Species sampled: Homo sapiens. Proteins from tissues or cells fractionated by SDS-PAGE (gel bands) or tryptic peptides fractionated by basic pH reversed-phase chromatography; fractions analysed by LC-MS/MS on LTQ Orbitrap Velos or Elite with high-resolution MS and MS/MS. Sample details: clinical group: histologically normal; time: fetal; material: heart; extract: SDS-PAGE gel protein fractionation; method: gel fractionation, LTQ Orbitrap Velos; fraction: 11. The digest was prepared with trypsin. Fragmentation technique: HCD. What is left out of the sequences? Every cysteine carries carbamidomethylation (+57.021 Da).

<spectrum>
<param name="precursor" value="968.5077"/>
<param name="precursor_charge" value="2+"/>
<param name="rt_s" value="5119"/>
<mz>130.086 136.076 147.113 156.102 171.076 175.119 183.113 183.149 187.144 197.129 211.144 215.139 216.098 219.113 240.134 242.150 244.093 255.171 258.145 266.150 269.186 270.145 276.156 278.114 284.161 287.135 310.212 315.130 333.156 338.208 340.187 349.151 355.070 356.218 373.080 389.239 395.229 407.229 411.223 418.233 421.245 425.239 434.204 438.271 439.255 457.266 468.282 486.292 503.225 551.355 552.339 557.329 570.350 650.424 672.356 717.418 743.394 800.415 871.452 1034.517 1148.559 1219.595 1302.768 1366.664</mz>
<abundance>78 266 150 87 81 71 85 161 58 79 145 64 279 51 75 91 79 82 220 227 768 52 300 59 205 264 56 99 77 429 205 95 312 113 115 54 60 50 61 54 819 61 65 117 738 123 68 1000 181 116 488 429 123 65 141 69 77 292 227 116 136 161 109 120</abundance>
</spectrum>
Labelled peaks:
  130.09 y1-NH3
  136.08 immonium Y
  147.11 y1
  156.10 b1
  183.15 int PI-CO
  187.14 int TL-CO
  197.13 int TL-H2O
  211.14 int PI
  215.14 int TL
  219.11 int FA
  244.09 int GAD
  258.15 y2-H2O
  269.19 b2
  276.16 y2
  278.11 int NY
  315.13 int AGAD
  333.16 int FAN
  338.21 b3-H2O
  340.19 int PIE
  349.15 int ANY
  356.22 b3
  389.24 y3
  411.22 int APIE
  439.26 b4-H2O
  457.27 b4
  468.28 y4-H2O
  486.29 y4
  552.34 b5-H2O
  557.33 y5
  570.35 b5
  672.36 y6
  717.42 b6
  743.39 y7
  800.42 y8
  871.45 y9
  1034.52 y10
  1148.56 y11
  1219.60 y12
  1366.66 y13
Putative peptide: [+42.0106]-LLSTLFANYAGADAPIEK, 0.99
Modifications: acetylation on the N-terminus
Chemical formula: C89H138N20O28
Calculated monoisotopic mass: 1934.9989 Da
Error: +1.0 ppm
Bonds covered: 17 of 17
Stretches of unproven order: none